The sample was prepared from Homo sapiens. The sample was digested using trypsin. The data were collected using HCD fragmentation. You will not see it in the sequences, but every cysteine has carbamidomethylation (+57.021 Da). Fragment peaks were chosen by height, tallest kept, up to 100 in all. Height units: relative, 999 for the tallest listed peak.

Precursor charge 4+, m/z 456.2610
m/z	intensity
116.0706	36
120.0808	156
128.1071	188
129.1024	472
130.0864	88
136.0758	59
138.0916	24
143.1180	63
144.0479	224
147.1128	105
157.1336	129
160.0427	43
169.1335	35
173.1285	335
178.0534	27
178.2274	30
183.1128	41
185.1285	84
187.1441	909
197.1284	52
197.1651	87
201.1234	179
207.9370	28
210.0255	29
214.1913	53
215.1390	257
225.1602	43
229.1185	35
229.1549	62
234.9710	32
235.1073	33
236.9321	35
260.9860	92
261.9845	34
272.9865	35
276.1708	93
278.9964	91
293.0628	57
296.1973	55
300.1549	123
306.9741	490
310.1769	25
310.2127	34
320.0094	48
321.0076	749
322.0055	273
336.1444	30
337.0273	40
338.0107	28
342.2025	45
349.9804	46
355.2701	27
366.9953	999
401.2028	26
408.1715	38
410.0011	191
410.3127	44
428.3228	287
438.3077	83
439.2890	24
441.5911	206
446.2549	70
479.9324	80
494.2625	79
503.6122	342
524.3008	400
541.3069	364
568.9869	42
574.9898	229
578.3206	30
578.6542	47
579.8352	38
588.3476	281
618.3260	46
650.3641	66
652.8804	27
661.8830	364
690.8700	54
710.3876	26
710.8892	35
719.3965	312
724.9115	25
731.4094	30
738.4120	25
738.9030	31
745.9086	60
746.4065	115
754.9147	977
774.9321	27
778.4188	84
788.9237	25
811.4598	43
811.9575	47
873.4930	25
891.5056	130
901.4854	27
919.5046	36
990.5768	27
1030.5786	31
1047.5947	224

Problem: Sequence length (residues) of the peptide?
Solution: 16 residues long.

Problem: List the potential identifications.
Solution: VTLADFKGVLQRPSYK (99%)

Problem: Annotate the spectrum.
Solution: y1 +K 147.1128 | y2 +Y 310.1769 | y4 +PS 494.2625 | y5 +R 650.3641 | y6 +Q 778.4188 | y7 +L 891.5056 | y7^2 446.2549 | y8 +V 990.5768 | y9 +G 1047.5947 | y9^2 524.3008 | y10^2 +K 588.3476 | y11^2 +F 661.8830 | y11^3 441.5911 | y12^2 +D 719.3965 | y12^3 479.9324 | y13^2 +A 754.9147 | y13^3 503.6122 | y14^2 +L 811.4598 | y14^3 541.3069 | y15^3 +T 574.9898 | b2 +VT 201.1234 | y1-H2O 129.1024 | y1-NH3 130.0864 | y7-H2O 873.4930 | y10-NH3^2 579.8352 | y11-H2O^2 652.8804 | y12-H2O^2 710.3876 | y12-NH3^2 710.8892 | y13-H2O^2 745.9086 | y13-NH3^2 746.4065 | b2-H2O 183.1128 | b3-H2O 296.1973 | b11-NH3^2 578.3206 | a2 173.1285 | internal LA-CO 157.1336 | internal LA 185.1285 | internal TL-CO 187.1441 | internal TL-H2O 197.1284 | internal TL 215.1390 | internal FK 276.1708 | internal LAD 300.1549 | internal TLAD 401.2028 | F immonium 120.0808 | Y immonium 136.0758 | y14^2 isotope 811.9575

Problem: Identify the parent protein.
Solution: Segment polarity protein dishevelled homolog DVL-3 (DVL3, Q92997), residues 28 to 43.

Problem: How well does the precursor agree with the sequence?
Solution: m/z (calc) = 456.2610; error = 0.0 ppm.